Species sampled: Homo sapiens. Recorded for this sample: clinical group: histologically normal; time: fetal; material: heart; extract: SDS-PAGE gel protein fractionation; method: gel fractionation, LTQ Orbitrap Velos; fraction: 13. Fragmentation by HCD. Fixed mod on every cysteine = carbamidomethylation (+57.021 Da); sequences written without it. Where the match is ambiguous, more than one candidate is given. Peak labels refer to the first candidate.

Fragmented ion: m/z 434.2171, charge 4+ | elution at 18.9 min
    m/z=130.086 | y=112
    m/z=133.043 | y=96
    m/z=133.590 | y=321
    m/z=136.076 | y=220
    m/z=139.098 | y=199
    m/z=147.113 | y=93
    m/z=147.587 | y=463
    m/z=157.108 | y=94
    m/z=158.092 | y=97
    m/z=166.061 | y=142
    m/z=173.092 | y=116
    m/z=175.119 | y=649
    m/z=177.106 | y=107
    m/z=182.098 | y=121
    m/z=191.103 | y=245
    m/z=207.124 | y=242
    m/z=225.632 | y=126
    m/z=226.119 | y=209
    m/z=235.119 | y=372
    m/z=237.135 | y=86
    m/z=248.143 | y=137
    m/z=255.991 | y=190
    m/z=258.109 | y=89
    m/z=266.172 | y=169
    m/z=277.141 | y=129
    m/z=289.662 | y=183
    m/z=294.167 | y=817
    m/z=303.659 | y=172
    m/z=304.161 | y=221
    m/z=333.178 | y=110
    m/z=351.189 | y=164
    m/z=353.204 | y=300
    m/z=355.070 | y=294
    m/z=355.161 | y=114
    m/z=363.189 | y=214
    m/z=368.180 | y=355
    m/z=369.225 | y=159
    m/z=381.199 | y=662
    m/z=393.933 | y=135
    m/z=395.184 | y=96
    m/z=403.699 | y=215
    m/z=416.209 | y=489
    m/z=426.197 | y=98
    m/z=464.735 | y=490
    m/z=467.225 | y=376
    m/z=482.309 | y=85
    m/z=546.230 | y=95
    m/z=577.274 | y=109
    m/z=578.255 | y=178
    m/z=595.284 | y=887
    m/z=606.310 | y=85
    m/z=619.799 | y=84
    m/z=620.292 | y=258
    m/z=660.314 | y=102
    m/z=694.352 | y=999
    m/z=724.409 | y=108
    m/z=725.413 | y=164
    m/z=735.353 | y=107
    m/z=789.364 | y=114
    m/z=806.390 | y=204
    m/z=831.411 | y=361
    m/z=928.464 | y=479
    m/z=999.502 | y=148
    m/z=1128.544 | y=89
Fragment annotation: [(175.119, "y1 +R"), (304.161, "y2 +E"), (467.225, "y3 +Y"), (595.284, "y4 +Q"), (694.352, "y5 +V"), (831.411, "y6 +H"), (416.209, "y6^2"), (928.464, "y7 +P"), (464.735, "y7^2"), (999.502, "y8 +A"), (1128.544, "y9 +E"), (294.167, "b2 +RH"), (147.587, "b2^2"), (381.199, "b3 +S"), (191.103, "b3^2"), (606.310, "b5 +PQ"), (303.659, "b5^2"), (735.353, "b6 +E"), (368.180, "b6^2"), (806.390, "b7 +A"), (403.699, "b7^2"), (157.108, "y1-18"), (158.092, "y1-17"), (577.274, "y4-18"), (578.255, "y4-17"), (619.799, "y10-18^2"), (620.292, "y10-17^2"), (277.141, "b2-17"), (363.189, "b3-18"), (182.098, "b3-18^2"), (395.184, "b7-17^2"), (266.172, "a2"), (353.204, "a3"), (207.124, "int PH-28"), (226.119, "int PQ"), (235.119, "int PH"), (237.135, "int HV"), (258.109, "int QE"), (355.161, "int PQE"), (426.197, "int PQEA"), (660.314, "int PQEAPH"), (136.076, "Imm-Y")]
Possible peptides:
- RHSPQEAPHVQYER, high
Modifications: none | Calculated monoisotopic mass: 1732.8394 Da | Precursor error: -0.0 ppm | Matched intensity: 79% | Bond coverage: 11 of 13 | Taxon: Homo sapiens